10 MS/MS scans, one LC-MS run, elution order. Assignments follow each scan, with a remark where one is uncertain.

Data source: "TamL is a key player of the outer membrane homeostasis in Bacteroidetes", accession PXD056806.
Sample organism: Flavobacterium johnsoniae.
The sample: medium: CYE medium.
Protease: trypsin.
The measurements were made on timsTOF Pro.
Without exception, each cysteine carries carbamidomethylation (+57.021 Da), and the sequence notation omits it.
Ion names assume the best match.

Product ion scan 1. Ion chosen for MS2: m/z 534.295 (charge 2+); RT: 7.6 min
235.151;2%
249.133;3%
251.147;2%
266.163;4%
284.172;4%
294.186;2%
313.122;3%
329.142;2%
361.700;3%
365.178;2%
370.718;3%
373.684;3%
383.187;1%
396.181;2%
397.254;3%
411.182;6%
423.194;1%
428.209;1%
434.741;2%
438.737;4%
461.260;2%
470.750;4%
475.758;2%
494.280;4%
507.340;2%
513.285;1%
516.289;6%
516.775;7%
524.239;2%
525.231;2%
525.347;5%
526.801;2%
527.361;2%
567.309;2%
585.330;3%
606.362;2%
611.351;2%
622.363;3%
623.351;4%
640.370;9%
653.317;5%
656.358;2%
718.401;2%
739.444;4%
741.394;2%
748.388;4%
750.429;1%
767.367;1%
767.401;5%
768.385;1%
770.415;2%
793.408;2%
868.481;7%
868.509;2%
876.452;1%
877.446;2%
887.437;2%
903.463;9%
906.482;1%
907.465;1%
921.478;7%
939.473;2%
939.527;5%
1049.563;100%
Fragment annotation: 284.172 is y2 +HK, 397.254 is y3 +L, 525.347 is y4 +K, 640.370 is y5 +D, 739.444 is y6 +V, 868.481 is y7 +E, 434.741 is y7²⁺, 939.527 is y8 +A, 329.142 is b3 +QAE, 428.209 is b4 +V, 921.478 is b8, 507.340 is y4-H2O, 622.363 is y5-H2O, 623.351 is y5-NH3, 461.260 is y8-H2O²⁺, 411.182 is b4-NH3, 525.231 is b5-H2O, 653.317 is b6-H2O, 767.401 is b7-NH3, 903.463 is b8-H2O
First choice: QAEVDKLHK - 99%
Molecular formula: C46H78N14O15
Intensity explained: 30%
Bonds covered: 8 of 8
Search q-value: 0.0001
Species: Flavobacterium johnsoniae
Stretches of unproven order: none

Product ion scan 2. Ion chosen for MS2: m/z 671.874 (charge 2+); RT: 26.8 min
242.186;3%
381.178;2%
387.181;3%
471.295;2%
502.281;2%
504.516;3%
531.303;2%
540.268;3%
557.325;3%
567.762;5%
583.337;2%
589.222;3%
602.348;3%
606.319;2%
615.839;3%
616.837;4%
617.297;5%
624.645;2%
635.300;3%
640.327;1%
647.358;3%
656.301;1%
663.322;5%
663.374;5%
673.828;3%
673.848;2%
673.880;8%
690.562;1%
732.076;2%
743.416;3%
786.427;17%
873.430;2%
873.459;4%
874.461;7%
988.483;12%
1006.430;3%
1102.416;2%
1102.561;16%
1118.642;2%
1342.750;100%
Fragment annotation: 502.281 is y4, 786.427 is y8, 873.459 is y9 +S, 988.483 is y10 +D, 242.186 is b2 +LK, 557.325 is b5 +LDS, 606.319 is y12-H2O²⁺, 663.374 is prec-NH3²⁺, 1342.750 is prec
First choice: LKLDSGGAVVNNR - 90%
Molecular formula: C56H99N19O19
Intensity explained: 58%
Bonds covered: 5 of 12
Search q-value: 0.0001
Species: Flavobacterium johnsoniae
Stretches of unproven order: L1-K2, G6-V9, V10-R13

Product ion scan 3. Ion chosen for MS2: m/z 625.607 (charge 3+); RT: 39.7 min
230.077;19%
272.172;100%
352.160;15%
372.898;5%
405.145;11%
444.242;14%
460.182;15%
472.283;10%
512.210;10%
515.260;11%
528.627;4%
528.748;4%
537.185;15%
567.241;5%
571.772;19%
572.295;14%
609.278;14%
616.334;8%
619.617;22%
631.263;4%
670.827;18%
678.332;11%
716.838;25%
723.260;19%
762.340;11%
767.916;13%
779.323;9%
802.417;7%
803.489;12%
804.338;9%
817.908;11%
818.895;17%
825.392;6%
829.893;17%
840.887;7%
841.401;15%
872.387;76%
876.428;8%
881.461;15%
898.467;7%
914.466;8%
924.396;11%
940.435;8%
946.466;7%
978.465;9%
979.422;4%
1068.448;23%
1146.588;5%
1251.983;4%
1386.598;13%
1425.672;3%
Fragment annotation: 272.172 is y2 +PR, 515.260 is y4 +QD, 678.332 is y5 +Y, 872.387 is y15²⁺, 405.145 is b4, 1146.588 is y10-CH4SO
First choice: MSADMESIM[Oxidation]KGYQDPR - 70%; else MSADM[Oxidation]ESIMKGYQDPR - 20%
Species: Flavobacterium johnsoniae

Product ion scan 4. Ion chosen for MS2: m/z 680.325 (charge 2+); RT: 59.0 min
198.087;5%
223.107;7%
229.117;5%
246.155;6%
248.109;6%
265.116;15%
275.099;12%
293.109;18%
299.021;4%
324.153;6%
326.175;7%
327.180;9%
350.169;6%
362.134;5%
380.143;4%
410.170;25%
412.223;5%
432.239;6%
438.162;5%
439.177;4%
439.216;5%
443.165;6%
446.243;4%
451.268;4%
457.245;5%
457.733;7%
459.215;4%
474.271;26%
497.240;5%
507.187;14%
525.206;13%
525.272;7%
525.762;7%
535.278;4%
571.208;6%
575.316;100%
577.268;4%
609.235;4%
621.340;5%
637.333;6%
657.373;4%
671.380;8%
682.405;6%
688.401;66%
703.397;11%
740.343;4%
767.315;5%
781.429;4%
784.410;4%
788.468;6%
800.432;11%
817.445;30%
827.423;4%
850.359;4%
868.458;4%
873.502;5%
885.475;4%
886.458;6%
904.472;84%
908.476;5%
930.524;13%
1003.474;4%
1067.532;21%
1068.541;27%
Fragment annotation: 246.155 is y2 +AR, 474.271 is y4 +DI, 575.316 is y5 +T, 688.401 is y6 +L, 817.445 is y7 +E, 904.472 is y8 +S, 1067.532 is y9 +Y, 293.109 is b2 +EY, 457.245 is y4-NH3, 671.380 is y6-NH3, 886.458 is y8-H2O, 525.272 is y9-H2O²⁺, 525.762 is y9-NH3²⁺, 275.099 is b2-H2O, 438.162 is b3-H2O, 525.206 is b4-H2O, 767.315 is b6-H2O, 265.116 is a2, 229.117 is int. DI, 362.134 is int. YSE-H2O, 380.143 is int. YSE, 1068.541 is y9 M+1
First choice: EYYSELTDIAR - 99%
Molecular formula: C60H90N14O22
Intensity explained: 65%
Bonds covered: 7 of 10
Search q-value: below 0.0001
Stretches of unproven order: E1-Y2, D8-I9, A10-R11

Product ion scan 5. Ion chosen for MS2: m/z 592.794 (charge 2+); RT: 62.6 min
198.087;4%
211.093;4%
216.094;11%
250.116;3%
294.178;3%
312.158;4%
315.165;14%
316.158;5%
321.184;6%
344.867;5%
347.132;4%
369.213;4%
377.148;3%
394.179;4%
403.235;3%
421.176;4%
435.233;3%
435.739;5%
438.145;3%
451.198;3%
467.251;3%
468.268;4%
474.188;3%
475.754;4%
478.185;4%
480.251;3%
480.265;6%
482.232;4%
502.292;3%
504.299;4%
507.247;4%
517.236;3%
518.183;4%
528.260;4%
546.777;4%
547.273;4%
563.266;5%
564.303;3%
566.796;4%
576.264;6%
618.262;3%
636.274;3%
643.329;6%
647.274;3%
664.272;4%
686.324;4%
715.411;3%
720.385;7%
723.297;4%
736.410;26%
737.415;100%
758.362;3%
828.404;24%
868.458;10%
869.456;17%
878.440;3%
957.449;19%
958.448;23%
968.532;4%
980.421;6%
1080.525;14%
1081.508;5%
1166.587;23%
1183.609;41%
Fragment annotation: 294.178 is y2 +FK, 480.265 is y3 +W, 643.329 is y4 +Y, 828.404 is y6 +AN, 957.449 is y7 +E
First choice: NIEANYWFK - 90%
Molecular formula: C57H77N13O15
Intensity explained: 11%
Bonds covered: 5 of 8
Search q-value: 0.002
Species: Flavobacterium johnsoniae
Stretches of unproven order: N1-I2, A4-N5, F8-K9

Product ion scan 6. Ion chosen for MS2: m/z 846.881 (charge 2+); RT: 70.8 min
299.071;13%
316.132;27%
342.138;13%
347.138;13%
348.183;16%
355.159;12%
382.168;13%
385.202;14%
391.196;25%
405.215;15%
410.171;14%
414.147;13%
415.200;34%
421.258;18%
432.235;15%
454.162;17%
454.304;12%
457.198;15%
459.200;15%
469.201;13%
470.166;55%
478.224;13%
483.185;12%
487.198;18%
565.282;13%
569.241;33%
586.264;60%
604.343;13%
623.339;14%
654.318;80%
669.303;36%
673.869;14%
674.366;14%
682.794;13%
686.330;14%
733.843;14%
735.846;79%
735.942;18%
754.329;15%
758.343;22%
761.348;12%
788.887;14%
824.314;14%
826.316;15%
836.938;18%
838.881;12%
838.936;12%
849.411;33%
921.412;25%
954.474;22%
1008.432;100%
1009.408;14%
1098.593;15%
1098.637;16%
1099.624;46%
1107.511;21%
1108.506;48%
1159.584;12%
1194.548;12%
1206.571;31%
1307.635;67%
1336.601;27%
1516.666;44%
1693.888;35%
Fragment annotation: 758.343 is y6, 921.412 is y7 +Y, 1008.432 is y8 +S, 1107.511 is y9 +V, 1206.571 is y10 +V, 761.348 is y12²⁺ +WE, 487.198 is b4, 586.264 is b5 +V, 470.166 is b4-NH3, 569.241 is b5-NH3, 459.200 is a4, 415.200 is int. WEV
First choice: GNWEVVSYYGFDEK - 90%
Molecular formula: C79H105N17O25
Intensity explained: 28%
Bonds covered: 6 of 13
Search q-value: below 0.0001
Species: Flavobacterium johnsoniae
Stretches of unproven order: G1-N2, W3-E4, Y9-K14

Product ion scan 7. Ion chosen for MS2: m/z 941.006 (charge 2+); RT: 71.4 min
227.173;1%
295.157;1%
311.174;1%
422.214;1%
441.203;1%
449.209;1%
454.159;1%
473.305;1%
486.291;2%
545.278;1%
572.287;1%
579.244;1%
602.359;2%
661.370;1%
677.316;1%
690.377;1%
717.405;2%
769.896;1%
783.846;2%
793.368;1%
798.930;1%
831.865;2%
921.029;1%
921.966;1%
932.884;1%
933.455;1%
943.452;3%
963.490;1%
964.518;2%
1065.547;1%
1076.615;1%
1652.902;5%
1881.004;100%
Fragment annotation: 473.305 is y5, 602.359 is y6 +E, 1076.615 is y10, 1652.902 is y15, 449.209 is b4, 677.316 is b6 +ID, 1065.547 is b9 +KIF, 1881.004 is prec
First choice: VEGYIDKIFVDEGAVVK - 90%
Molecular formula: C87H137N19O27
Intensity explained: 76%
Bonds covered: 7 of 16
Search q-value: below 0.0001
Species: Flavobacterium johnsoniae
Stretches of unproven order: V1-E2, G3-Y4, I5-D6, I8-F9, V10-D11, G13-K17

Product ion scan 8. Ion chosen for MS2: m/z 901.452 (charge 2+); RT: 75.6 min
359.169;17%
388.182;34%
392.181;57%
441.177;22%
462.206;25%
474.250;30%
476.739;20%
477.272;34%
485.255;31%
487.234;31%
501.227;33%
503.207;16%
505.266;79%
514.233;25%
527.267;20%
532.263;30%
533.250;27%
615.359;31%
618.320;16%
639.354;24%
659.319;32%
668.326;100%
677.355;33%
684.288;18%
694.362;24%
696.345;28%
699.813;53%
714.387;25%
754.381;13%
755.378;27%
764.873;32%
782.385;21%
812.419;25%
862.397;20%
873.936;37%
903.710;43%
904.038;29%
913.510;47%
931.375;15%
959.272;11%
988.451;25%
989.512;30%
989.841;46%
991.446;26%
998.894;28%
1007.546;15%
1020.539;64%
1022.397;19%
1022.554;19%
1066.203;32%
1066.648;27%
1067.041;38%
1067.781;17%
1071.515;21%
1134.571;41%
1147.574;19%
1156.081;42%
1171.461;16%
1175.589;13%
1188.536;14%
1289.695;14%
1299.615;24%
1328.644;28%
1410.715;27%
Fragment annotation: 1020.539 is y9, 1134.571 is y10 +N, 1410.715 is y12 +IY, 392.181 is b3 +YVE, 505.266 is b4 +I, 668.326 is b5 +Y, 782.385 is b6 +N, 862.397 is b7-NH3, 477.272 is a4
First choice: YVEIYNPLGDLNTYK - 90%
Molecular formula: C84H124N18O26
Intensity explained: 24%
Bonds covered: 4 of 14
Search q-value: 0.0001
Species: Flavobacterium johnsoniae
Stretches of unproven order: Y1-E3, P7-K15

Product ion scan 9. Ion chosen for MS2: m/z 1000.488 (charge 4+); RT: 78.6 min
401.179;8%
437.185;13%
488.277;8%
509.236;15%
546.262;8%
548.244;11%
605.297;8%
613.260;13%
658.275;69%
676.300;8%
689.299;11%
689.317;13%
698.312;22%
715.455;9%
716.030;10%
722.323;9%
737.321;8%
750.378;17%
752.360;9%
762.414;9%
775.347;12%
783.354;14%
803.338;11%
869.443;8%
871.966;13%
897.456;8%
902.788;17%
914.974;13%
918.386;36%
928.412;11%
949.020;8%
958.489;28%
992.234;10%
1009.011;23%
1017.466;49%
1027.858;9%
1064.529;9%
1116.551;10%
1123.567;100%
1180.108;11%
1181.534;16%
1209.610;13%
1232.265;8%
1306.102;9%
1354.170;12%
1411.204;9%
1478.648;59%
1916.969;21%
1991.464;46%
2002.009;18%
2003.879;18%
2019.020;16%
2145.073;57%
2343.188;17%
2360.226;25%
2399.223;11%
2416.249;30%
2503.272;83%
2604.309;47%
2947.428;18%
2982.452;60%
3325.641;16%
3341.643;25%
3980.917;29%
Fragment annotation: 488.277 is y4, 914.974 is y16²⁺, 958.489 is y17²⁺ +S, 1009.011 is y18²⁺ +T, 2145.073 is y19 +Q, 1123.567 is y20²⁺ +T, 1180.108 is y21²⁺ +I, 2416.249 is y22 +G, 2503.272 is y23 +S, 2604.309 is y24 +T, 2982.452 is y27 +YNT, 1027.858 is y28³⁺ +V, 3341.643 is y30 +PY, 401.179 is b5, 658.275 is b8 +AAD, 918.386 is b10 +PY, 1017.466 is b11 +V, 1064.529 is y19-NH3²⁺, 2399.223 is y22-NH3, 737.321 is b9-H2O, 1478.648 is b15-H2O
First choice: TGAGNAADPYVYNTTSGITQTSSINSHDWFGALINLNK - 90%
Molecular formula: C175H264N48O60
Intensity explained: 55%
Bonds covered: 14 of 37
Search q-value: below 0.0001
Species: Flavobacterium johnsoniae
Stretches of unproven order: T1-N5, A6-D8, P9-Y10, Y12-T14, S23-I34, N35-K38

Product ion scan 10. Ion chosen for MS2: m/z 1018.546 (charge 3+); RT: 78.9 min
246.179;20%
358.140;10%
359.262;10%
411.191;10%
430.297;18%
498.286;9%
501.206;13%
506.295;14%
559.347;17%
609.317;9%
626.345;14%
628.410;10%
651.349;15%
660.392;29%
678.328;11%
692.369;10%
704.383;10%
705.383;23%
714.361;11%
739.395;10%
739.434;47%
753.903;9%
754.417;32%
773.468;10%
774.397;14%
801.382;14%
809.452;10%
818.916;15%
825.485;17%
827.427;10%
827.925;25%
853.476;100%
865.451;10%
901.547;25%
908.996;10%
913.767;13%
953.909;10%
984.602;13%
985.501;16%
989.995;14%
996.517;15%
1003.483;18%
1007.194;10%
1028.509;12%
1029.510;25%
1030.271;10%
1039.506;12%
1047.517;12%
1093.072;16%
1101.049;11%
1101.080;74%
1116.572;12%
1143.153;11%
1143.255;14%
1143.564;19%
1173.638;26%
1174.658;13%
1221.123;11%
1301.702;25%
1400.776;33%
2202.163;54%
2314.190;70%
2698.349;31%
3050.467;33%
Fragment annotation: 246.179 is y2 +VK, 359.262 is y3 +I, 430.297 is y4 +A, 559.347 is y5 +E, 660.392 is y6 +T, 773.468 is y7 +I, 901.547 is y8 +Q, 1173.638 is y11 +SGQ, 1301.702 is y12 +Q, 651.349 is y12²⁺, 1400.776 is y13 +V, 774.397 is y14²⁺ +M[Oxidation], 1101.080 is y20²⁺, 626.345 is b6, 739.434 is b7 +I, 853.476 is b8 +N, 506.295 is y9-H2O²⁺, 692.369 is y13-NH3²⁺, 609.317 is b6-NH3
First choice: VALQDVINPLTNEVM[Oxidation]VQSGQQITEAIVK - 99%
Molecular formula: C132H225N35O45S
Intensity explained: 41%
Bonds covered: 14 of 27
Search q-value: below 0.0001
Species: Flavobacterium johnsoniae
Stretches of unproven order: V1-V6, P9-V14, S18-Q20, V27-K28